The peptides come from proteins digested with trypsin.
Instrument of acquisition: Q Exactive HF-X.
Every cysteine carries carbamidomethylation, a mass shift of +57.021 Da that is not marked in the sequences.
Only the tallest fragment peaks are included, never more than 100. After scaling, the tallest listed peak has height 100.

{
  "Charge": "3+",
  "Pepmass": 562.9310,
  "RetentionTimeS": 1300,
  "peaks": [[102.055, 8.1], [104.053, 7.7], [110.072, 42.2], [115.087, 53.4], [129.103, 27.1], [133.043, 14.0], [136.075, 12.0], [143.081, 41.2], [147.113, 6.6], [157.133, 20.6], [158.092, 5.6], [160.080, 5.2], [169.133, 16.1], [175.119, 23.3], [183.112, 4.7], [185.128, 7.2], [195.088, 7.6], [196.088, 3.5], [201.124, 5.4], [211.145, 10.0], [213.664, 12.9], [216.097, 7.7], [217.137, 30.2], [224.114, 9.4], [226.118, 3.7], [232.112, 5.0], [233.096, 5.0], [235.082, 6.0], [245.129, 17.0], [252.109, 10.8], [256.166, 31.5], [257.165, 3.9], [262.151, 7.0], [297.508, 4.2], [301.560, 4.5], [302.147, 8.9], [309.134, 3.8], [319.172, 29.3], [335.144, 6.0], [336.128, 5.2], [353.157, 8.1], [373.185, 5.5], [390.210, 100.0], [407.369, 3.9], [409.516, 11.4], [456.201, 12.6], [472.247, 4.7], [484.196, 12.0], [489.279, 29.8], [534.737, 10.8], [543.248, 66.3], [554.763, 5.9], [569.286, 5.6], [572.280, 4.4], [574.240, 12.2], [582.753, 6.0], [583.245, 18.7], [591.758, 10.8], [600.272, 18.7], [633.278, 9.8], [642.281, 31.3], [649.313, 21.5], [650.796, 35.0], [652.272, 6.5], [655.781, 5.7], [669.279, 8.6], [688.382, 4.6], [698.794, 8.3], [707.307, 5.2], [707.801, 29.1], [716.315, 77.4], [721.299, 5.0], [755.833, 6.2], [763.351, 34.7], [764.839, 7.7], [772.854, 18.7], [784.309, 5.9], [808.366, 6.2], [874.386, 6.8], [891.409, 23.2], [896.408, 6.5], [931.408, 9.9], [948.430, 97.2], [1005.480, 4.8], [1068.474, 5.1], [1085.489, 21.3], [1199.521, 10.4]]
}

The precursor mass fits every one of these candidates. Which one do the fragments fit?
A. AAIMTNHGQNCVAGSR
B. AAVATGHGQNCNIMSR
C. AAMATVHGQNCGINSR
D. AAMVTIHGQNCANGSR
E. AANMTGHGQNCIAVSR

It is A, AAIMTNHGQNCVAGSR. b and y ions with a match: 18 for A, 5 for B, 7 for C, 7 for D and 5 for E.

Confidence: firm
Marked peaks:
ion	m/z
y1 +R	175.119
y2 +S	262.151
y3 +G	319.172
y4 +A	390.210
y5 +V	489.279
y6 +C	649.313
y7 +N	763.351
y8 +Q	891.409
y9 +G	948.430
y10 +H	1085.489
y10^2+	543.248
y11 +N	1199.521
y11^2+	600.272
y12^2+ +T	650.796
y13^2+ +M	716.315
y14^2+ +I	772.854
b2 +AA	143.081
b3 +I	256.166
y1-17	158.092
y3-17	302.147
y4-17	373.185
y5-17	472.247
y8-17	874.386
y9-17	931.408
y10-17	1068.474
y10-17^2+	534.737
y11-17^2+	591.758
y12-17^2+	642.281
y13-18^2+	707.307
y13-17^2+	707.801
a2	115.087
int(AI-28)	157.133
int(AI)	185.128
int(HG)	195.088
int(TN)	216.097
int(IM-28)	217.137
int(NH-28)	224.114
int(MT)	233.096
int(IM)	245.129
int(NH)	252.109
int(TNH-18)	335.144
int(TNH)	353.157
int(MTNH)	484.196
immonium M	104.053
immonium H	110.072
immonium C(cam)	133.043